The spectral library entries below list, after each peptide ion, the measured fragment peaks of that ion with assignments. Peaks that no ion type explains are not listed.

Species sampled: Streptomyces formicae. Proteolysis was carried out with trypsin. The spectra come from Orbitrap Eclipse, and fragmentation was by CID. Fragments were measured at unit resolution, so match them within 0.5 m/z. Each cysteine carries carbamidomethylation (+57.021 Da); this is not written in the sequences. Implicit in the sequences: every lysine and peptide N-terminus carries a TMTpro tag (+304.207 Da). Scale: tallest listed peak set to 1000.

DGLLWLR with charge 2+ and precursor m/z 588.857
1. 175.1 [74] = y1
2. 271.2 [54] = y2-NH3
3. 294.1 [164] = y4++
4. 420.2 [648] = b1
5. 457.4 [62] = y3-NH3
6. 474.3 [57] = y3
7. 477.2 [43] = b2
8. 562.4 [80] = a3
9. 579.8 [478] = prec-H2O++
10. 703.5 [548] = b4
11. 704.3 [41] = b4 13C
12. 757.5 [1000] = y6
13. 758.3 [91] = y6 13C
14. 889.6 [303] = b5
15. 1002.6 [336] = b6
16. 1003.6 [32] = b6 13C
Confidence in the match: secure, 99%

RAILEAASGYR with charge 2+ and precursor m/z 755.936
1. 461.3 [190] = b1
2. 482.3 [98] = y4
3. 624.4 [1000] = y6
4. 625.4 [82] = y6 13C
5. 645.4 [87] = b3
6. 668.9 [394] = b10++
7. 746.9 [893] = prec-H2O++
8. 866.4 [72] = y8
9. 887.6 [804] = b5
10. 888.5 [106] = b5 13C
11. 979.6 [213] = y9
12. 1029.7 [153] = b7
13. 1050.6 [583] = y10
14. 1051.6 [56] = y10 13C
15. 1173.6 [151] = b9
16. 1308.8 [168] = a10
17. 1336.8 [876] = b10
Confidence in the match: secure, 99%